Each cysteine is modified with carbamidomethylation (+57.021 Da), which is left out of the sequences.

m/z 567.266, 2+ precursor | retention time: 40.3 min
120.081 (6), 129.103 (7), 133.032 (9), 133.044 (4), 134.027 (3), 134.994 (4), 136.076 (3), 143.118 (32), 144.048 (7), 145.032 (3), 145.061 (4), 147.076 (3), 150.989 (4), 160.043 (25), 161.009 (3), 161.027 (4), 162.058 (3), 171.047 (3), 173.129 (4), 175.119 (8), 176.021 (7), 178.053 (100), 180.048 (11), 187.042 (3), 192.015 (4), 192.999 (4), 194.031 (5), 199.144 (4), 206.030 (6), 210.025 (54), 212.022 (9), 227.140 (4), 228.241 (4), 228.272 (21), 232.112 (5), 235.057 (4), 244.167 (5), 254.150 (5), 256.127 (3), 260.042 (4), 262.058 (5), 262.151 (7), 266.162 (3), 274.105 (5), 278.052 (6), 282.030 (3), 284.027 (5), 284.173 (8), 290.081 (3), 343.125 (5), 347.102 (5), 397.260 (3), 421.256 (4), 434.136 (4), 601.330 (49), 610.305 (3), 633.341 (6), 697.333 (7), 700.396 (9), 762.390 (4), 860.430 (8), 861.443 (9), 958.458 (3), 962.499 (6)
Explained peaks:
| m/z | ion |
|---|---|
| 175.119 | y(1) |
| 262.151 | y(2) |
| 601.330 | y(5) |
| 700.396 | y(6) |
| 860.430 | y(7) |
| 145.061 | b(2) |
| 274.105 | b(3) |
| 434.136 | b(4) |
| 133.044 | imm. C(cam) |
Likeliest peptide: SGECVPLESR
Confidence: secure
Alternative assignments: -
Modifications: only the fixed ones; Molecular formula: C45H76N14O18S; Matched intensity: 17%; Bond coverage: 6 of 9; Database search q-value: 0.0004

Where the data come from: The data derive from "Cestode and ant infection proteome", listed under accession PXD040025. The specimen is from Temnothorax nylanderi. Digestion was done with trypsin. Instrument: Q Exactive HF; fragmentation: HCD.